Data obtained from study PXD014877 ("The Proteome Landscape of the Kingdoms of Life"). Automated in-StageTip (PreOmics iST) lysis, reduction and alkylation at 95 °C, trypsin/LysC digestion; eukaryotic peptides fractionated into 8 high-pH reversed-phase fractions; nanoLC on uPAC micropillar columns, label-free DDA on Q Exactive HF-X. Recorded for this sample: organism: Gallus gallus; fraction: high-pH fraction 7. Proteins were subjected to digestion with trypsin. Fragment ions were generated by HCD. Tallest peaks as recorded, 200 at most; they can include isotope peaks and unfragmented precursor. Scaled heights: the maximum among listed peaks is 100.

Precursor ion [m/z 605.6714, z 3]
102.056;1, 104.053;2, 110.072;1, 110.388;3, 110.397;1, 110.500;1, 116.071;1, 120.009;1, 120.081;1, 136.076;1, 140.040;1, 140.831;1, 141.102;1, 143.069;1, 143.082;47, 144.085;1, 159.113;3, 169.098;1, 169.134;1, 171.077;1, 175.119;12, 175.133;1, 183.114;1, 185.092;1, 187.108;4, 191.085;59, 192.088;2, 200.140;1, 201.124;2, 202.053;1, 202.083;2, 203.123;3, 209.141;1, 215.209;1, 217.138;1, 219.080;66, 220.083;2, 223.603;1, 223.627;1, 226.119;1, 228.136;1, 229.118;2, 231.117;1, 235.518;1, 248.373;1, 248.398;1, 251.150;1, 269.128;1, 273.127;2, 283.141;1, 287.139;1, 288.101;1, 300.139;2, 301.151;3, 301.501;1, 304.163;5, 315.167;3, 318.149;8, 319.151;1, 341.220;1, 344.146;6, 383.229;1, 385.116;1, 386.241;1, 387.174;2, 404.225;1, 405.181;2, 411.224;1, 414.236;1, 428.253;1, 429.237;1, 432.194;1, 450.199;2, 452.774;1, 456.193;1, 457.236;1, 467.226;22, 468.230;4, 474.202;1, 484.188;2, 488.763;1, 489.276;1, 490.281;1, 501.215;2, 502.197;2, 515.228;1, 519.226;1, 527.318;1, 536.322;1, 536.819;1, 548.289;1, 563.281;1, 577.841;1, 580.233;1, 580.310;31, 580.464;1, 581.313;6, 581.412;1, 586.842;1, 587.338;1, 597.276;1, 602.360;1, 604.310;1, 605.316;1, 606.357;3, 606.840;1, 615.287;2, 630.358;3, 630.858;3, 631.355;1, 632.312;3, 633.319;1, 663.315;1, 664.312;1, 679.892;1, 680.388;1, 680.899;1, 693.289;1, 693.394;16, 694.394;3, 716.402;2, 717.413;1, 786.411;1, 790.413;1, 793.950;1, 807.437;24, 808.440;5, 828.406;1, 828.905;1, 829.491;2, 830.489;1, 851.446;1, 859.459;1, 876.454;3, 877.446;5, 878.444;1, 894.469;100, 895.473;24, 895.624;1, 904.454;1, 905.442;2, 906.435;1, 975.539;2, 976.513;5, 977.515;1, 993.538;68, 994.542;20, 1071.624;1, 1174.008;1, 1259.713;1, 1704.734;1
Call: LDDLVSTGK[+57.0215]LNLSQVR
Reliability: low
Neutral mass: 1813.992 Da
Explained peaks:
175.119: y1
201.124: a2
229.118: b2
344.146: b3
489.276: y4
490.281: y4 M+1
527.318: y9-H2O++
536.322: y9++
536.819: y9++ M+1
577.841: y10-H2O++
586.842: y10++
587.338: y10++ M+1
602.360: y5
630.358: y11++
630.858: y11++ M+1
631.355: y11++ M+2
679.892: y12++
680.388: y12++ M+1
716.402: y6
793.950: y14++
829.491: y7
830.489: y7 M+1
1071.624: y9
1259.713: y11